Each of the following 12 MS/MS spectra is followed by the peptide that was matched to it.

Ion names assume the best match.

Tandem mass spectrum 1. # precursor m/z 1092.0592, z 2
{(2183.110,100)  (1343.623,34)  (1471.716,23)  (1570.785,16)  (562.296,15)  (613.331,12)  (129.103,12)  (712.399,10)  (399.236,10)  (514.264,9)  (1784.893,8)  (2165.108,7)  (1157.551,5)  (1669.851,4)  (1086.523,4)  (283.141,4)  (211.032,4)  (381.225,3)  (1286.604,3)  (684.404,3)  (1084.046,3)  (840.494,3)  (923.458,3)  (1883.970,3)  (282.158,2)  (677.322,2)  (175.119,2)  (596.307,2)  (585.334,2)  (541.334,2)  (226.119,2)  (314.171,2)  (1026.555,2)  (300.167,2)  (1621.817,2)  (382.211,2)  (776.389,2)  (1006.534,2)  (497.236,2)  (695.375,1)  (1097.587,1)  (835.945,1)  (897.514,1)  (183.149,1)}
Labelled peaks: y1 at 175.119, y5 at 562.296, y6 at 677.322, y7 at 776.389, y8 at 923.458, y9 at 1086.523, y10 at 1157.551, y11 at 1286.604, y12 at 1343.623, y13 at 1471.716, y14 at 1570.785, y15 at 1669.851, y16 at 1784.893, y18++ at 1006.534, b3 at 300.167, b4 at 399.236, b5 at 514.264, b6 at 613.331, b7 at 712.399, b8 at 840.494, b9 at 897.514, b10 at 1026.555, b11 at 1097.587, b15 at 1621.817, b3-H2O at 282.158, b3-NH3 at 283.141, b4-H2O at 381.225, b4-NH3 at 382.211, b5-NH3 at 497.236, b6-NH3 at 596.307, b7-NH3 at 695.375, a6 at 585.334, a7 at 684.404, prec at 2183.110, internal VDV at 314.171
Call: GNKVDVVKGEAYFVDSNSVR (confidence 0.99)

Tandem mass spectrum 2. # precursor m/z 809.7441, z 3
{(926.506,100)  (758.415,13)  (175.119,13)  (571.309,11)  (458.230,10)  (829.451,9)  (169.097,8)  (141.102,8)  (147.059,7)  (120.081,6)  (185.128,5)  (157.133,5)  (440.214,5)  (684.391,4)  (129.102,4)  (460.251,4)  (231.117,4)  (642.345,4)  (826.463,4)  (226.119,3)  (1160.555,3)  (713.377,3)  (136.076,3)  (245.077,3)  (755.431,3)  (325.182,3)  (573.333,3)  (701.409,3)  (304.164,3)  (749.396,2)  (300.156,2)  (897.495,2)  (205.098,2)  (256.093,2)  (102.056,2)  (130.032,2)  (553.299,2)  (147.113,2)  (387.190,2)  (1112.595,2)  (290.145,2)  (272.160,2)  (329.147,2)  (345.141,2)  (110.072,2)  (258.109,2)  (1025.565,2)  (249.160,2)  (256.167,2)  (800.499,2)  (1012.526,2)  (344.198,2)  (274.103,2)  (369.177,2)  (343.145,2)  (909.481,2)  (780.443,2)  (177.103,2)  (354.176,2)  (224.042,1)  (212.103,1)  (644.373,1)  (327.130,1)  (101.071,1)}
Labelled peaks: y1 at 175.119, y2 at 290.145, y4 at 460.251, y5 at 573.333, y6 at 644.373, y8 at 758.415, y9 at 829.451, y10 at 926.506, y11 at 1025.565, y12 at 1112.595, b2 at 185.128, b3 at 300.156, b4 at 387.190, b5 at 458.230, b6 at 571.309, b7 at 684.391, b8 at 755.431, b9 at 826.463, b10 at 897.495, b11 at 1012.526, y10-NH3 at 909.481, b4-H2O at 369.177, b5-H2O at 440.214, b6-H2O at 553.299, a2 at 157.133, a3 at 272.160, internal PA-CO at 141.102, internal PA at 169.097, internal PAG at 226.119, internal DE at 245.077, internal DSA-H2O at 256.093, internal IAA at 256.167, internal AAD at 258.109, internal DSA at 274.103, internal AAAD at 329.147, internal PAGGA at 354.176, imm. E at 102.056
Call: ALDSAIIAAADEC[+71.0371]SVPAGGALAVDR (confidence 0.90)

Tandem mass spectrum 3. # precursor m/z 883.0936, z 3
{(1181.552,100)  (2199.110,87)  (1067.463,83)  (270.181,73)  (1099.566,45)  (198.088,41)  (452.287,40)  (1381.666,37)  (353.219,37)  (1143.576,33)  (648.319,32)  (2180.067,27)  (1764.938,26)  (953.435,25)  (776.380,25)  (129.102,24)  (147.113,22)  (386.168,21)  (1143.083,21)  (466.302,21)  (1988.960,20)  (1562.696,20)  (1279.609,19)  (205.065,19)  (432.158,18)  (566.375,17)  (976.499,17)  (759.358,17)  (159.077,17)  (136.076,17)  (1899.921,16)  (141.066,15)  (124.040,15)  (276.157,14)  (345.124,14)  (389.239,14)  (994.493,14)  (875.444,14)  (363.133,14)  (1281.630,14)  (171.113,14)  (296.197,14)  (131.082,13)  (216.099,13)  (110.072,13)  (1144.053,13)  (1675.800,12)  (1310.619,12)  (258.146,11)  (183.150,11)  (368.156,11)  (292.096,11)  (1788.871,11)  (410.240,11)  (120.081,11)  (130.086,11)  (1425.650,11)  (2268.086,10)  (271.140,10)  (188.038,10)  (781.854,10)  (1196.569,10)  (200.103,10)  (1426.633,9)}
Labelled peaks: y1 at 147.113, y2 at 276.157, y3 at 389.239, y6 at 648.319, y7 at 776.380, y8 at 875.444, y9 at 976.499, y11 at 1196.569, y12 at 1310.619, y13 at 1425.650, y14 at 1562.696, y14++ at 781.854, y15 at 1675.800, y16 at 1788.871, y18++ at 994.493, y20++ at 1099.566, y21++ at 1143.083, b2 at 159.077, b3 at 216.099, b4 at 363.133, y1-H2O at 129.102, y1-NH3 at 130.086, y2-H2O at 258.146, y7-NH3 at 759.358, y17-NH3 at 1899.921, y20-H2O at 2180.067, y21-NH3 at 2268.086, b2-H2O at 141.066, b3-H2O at 198.088, b4-H2O at 345.124, b5-CH4SO at 386.168, b5-H2O at 432.158, a2 at 131.082, internal AQ at 200.103, internal GM[Oxidation] at 205.065, internal GM[Oxidation]S at 292.096, internal PLAQ at 410.240, imm. H at 110.072, imm. Y at 136.076, y21++ isotope at 1143.576
Call: GTGM[Oxidation]SPLAQILHDNGYTVQGSDIEK (confidence 0.99)

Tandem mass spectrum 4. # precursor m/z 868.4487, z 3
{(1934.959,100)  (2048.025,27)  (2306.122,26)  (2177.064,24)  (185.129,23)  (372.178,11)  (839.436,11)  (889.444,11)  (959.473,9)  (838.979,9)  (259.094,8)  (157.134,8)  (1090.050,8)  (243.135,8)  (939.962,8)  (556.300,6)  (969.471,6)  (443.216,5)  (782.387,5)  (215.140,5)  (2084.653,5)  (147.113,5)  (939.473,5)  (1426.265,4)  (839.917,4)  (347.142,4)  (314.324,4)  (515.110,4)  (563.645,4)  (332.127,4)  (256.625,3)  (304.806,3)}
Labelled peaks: y13++ at 782.387, y16++ at 939.473, y17 at 1934.959, y18 at 2048.025, y19 at 2177.064, y20 at 2306.122, b2 at 185.129, b5 at 556.300, y17-NH3++ at 959.473, a2 at 157.134, internal IE-CO at 215.140, internal IE at 243.135, internal EE at 259.094, internal IEE at 372.178, internal AIEE at 443.216
Call: LAIEELGTVNLGSIDEFERVNER (confidence 0.90)

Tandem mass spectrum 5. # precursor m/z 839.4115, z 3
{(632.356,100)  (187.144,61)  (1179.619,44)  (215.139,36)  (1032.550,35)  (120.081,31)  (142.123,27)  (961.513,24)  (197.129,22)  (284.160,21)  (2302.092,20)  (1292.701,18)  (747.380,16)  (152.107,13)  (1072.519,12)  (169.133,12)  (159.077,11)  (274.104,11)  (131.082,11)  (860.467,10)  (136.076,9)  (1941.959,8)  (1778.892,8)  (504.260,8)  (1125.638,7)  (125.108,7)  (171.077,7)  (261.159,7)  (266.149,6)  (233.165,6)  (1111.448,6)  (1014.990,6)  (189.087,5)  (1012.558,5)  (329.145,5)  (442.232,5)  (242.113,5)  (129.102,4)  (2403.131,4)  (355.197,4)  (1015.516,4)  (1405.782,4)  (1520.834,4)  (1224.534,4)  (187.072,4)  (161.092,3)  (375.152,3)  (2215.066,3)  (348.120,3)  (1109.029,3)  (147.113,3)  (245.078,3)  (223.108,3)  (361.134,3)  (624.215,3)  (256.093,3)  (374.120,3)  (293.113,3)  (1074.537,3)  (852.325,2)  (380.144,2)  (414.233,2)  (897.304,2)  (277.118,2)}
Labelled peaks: y1 at 147.113, y5 at 632.356, y6 at 747.380, y7 at 860.467, y8 at 961.513, y9 at 1032.550, y10 at 1179.619, y11 at 1292.701, y12 at 1405.782, y13 at 1520.834, y15 at 1778.892, y16 at 1941.959, y17++ at 1014.990, y18++ at 1072.519, y19 at 2215.066, y20 at 2302.092, y21 at 2403.131, b2 at 215.139, b10 at 1111.448, b11 at 1224.534, y1-H2O at 129.102, y9-NH3 at 1015.516, b2-H2O at 197.129, b3-H2O at 284.160, b4-H2O at 355.197, a2 at 187.144, internal SA-CO at 131.082, internal SA at 159.077, internal TS-CO at 161.092, internal TS-H2O at 171.077, internal AD at 187.072, internal TS at 189.087, internal LF-CO at 233.165, internal ED at 245.078, internal SAD-H2O at 256.093, internal LF at 261.159, internal SAD at 274.104, internal YE at 293.113, internal SADS at 361.134, internal EED at 374.120, internal TSAD at 375.152, internal SYE at 380.144, imm. F at 120.081, imm. Y at 136.076
Call: LTSADSYEEDLLFATLDPMTRK (confidence 0.99)

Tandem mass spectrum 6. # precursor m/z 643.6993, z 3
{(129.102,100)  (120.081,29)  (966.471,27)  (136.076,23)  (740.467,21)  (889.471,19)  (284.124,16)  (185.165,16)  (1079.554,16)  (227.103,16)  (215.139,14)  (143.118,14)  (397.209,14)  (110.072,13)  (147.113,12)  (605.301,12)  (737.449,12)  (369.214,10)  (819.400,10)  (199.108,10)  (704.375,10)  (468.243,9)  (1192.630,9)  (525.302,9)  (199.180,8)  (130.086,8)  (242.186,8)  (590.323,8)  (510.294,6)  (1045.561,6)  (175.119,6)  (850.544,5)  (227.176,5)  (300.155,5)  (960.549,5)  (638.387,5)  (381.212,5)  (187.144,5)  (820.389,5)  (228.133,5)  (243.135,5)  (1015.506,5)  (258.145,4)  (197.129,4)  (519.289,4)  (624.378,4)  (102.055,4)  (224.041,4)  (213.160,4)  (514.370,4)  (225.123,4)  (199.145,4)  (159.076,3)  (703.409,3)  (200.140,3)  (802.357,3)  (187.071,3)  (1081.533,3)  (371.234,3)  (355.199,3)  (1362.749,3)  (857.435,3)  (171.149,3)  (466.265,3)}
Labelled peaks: y1 at 147.113, y3 at 381.212, y4 at 468.243, y5 at 605.301, y6 at 704.375, y7 at 819.400, y8 at 966.471, y9 at 1079.554, y10 at 1192.630, y12 at 1362.749, b2 at 213.160, b6 at 624.378, b7 at 737.449, b8 at 850.544, y1-H2O at 129.102, y1-NH3 at 130.086, a2 at 185.165, internal PEG at 284.124, internal EGI at 300.155, internal KPE at 355.199, internal PEGI at 397.209, internal PEGIL at 510.294, imm. E at 102.055, imm. H at 110.072, imm. F at 120.081
Call: VLKPEGILLFDVHSSFK (confidence 0.99)

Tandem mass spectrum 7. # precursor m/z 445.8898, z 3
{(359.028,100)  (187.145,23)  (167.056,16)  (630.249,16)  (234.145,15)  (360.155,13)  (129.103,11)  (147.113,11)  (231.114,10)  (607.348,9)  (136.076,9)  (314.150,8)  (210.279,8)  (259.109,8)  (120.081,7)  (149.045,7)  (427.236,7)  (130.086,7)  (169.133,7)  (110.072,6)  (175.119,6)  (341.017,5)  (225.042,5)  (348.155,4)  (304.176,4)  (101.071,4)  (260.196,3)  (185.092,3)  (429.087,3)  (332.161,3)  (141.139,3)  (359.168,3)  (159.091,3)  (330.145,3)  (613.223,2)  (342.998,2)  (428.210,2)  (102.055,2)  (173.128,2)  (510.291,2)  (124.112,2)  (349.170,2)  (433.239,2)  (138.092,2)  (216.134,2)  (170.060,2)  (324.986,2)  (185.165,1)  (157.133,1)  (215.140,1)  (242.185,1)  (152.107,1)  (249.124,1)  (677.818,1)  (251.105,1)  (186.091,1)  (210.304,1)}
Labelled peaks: y1 at 147.113, y2 at 260.196, y4 at 510.291, y5 at 607.348, y5++ at 304.176, b5 at 630.249, y1-H2O at 129.103, y1-NH3 at 130.086, y2-H2O at 242.185, b5-NH3 at 613.223, imm. E at 102.055, imm. Y at 136.076
Call: NERDDVPSYLK (confidence 0.99)

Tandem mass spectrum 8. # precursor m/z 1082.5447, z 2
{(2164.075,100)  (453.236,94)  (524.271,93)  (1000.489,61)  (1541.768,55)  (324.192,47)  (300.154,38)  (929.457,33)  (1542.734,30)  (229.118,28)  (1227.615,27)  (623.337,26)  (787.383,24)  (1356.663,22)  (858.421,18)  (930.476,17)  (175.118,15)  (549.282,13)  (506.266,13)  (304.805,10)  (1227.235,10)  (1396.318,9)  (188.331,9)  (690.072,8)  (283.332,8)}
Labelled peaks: y1 at 175.118, y4 at 549.282, y6 at 787.383, y7 at 858.421, y8 at 929.457, y9 at 1000.489, y11 at 1227.615, y12 at 1356.663, y15 at 1541.768, b3 at 324.192, b4 at 453.236, b5 at 524.271, b6 at 623.337, b5-H2O at 506.266, prec at 2164.075, internal VE at 229.118, internal VEA at 300.154
Call: [-17.0265]-QIVEAVGGAENIAAATHC[+71.0371]VTR (confidence 0.90)

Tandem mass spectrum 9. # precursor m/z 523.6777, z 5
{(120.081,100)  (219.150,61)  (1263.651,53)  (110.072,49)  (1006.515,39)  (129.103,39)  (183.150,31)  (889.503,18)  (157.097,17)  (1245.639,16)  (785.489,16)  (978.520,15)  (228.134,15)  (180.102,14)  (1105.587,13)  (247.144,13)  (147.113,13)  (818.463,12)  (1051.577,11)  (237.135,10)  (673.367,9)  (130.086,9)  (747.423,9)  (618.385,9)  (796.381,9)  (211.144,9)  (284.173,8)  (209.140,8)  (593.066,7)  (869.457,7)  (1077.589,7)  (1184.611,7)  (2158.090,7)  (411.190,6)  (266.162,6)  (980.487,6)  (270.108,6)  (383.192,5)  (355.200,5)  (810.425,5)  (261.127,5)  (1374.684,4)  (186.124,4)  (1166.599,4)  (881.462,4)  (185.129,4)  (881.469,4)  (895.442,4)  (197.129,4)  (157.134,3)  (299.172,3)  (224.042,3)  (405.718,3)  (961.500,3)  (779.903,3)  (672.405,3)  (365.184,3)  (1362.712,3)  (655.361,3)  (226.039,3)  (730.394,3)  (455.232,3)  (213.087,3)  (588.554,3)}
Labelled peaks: y1 at 147.113, y2 at 284.173, y5 at 673.367, y6 at 810.425, y6++ at 405.718, y7 at 881.462, y9 at 1051.577, y10 at 1166.599, y11 at 1263.651, y12 at 1362.712, y19 at 2158.090, y21++ at 1184.611, b2 at 247.144, y1-H2O at 129.103, y1-NH3 at 130.086, y2-H2O at 266.162, y5-H2O at 655.361, y11-H2O at 1245.639, a2 at 219.150, internal IA-CO at 157.134, internal PL-CO at 183.150, internal IA at 185.129, internal GK at 186.124, internal VP at 197.129, internal VH-CO at 209.140, internal PL at 211.144, internal PD at 213.087, internal VH at 237.135, internal PDG at 270.108, internal PDGI at 383.192, imm. H at 110.072, imm. F at 120.081
Call: FVPLGKNEMVHVPDGIAHFLEHK (confidence 0.99)

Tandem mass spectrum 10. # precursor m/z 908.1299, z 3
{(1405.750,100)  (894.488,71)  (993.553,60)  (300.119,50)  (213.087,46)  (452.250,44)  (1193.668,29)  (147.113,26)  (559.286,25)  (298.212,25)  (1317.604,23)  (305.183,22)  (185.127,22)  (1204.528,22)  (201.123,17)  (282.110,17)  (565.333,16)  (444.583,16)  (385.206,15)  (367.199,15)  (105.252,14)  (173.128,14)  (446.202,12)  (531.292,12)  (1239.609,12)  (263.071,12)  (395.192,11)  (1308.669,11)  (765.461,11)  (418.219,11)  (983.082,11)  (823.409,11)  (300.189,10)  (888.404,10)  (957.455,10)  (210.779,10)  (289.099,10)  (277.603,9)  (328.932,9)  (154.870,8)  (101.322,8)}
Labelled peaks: y1 at 147.113, y3 at 305.183, y4 at 452.250, y5 at 565.333, y7 at 765.461, y8 at 894.488, y9 at 993.553, y11 at 1193.668, y13 at 1405.750, b5 at 446.202, b6 at 559.286, b9 at 888.404, b12 at 1204.528, b13 at 1317.604, a6 at 531.292, internal IS-CO at 173.128, internal AL at 185.127, internal IS at 201.123, internal PD at 213.087, internal PDS at 300.119, internal SLV at 300.189
Call: SGGPFISQNC[+71.0371]AALPDSLVESILFGTK (confidence 0.90)

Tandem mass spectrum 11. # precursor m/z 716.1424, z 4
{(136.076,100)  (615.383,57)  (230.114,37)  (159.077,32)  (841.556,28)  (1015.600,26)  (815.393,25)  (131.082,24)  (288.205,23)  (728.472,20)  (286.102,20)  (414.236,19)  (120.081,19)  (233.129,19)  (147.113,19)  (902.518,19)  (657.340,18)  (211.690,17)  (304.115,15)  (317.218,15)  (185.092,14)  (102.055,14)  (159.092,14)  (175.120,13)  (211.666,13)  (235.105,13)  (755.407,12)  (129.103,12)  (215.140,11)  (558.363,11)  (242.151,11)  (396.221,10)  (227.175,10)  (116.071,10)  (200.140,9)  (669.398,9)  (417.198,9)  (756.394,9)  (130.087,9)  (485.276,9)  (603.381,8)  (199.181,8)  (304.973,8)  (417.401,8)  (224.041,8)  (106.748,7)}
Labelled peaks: y1 at 147.113, y3 at 317.218, y6 at 558.363, y7 at 615.383, y8 at 728.472, y9 at 841.556, b2 at 159.077, b3 at 230.114, b5 at 414.236, b8 at 669.398, y1-H2O at 129.103, y1-NH3 at 130.087, y2-H2O at 200.140, b5-H2O at 396.221, a2 at 131.082, internal LI-CO at 199.181, internal IT at 215.140, internal LI at 227.175, internal GAI at 242.151, imm. Y at 136.076
Call: TGAIAIAAITSC[+71.0371]TNTSNPYVLIGAGLVAK (confidence 0.90)

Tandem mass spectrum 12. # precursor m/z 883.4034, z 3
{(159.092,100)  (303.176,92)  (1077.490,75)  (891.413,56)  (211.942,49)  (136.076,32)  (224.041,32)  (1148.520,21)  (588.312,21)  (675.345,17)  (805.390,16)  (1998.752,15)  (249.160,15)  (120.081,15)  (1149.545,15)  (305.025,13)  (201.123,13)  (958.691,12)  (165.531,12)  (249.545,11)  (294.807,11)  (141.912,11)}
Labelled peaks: y3 at 303.176, y6 at 588.312, y7 at 675.345, y9 at 891.413, y10 at 1077.490, y11 at 1148.520, a2 at 249.160, internal SI at 201.123, imm. F at 120.081, imm. Y at 136.076, imm. W at 159.092
Call: LYEM[Oxidation]FM[Oxidation]GPLDASIAWSESGLDGAR (confidence 0.90)

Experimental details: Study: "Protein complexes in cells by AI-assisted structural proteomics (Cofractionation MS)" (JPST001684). The biological material was derived from Bacillus subtilis subsp. subtilis str. 168. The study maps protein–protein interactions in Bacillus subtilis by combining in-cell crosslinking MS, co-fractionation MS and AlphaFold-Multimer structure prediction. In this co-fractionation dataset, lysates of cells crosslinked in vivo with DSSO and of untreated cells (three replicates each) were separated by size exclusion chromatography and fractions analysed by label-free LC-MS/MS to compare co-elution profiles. The digestion used trypsin. Spectra were acquired on Q Exactive.